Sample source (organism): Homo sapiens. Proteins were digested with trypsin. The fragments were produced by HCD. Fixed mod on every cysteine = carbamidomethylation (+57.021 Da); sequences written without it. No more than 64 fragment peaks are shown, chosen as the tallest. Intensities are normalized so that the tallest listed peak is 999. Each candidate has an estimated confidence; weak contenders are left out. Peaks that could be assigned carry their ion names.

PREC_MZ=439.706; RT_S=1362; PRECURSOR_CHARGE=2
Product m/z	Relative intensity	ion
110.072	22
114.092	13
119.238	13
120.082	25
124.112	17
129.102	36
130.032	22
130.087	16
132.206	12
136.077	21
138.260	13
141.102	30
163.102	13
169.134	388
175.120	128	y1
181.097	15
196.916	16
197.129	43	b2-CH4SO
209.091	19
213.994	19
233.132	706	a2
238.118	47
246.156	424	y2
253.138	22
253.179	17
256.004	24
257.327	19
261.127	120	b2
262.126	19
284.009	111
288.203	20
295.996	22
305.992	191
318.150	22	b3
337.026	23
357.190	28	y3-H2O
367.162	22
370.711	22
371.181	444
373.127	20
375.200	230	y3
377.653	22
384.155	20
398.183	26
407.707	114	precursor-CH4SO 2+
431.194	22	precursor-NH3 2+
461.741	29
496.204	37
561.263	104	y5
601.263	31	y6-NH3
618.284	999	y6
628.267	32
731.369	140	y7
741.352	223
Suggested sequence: M(ox)LGGEEAR (prob. 0.99)
Matched intensity: 59% | From protein: Chymotrypsin-like elastase family member 2B (CELA2B, P08218) | Residues: 29-36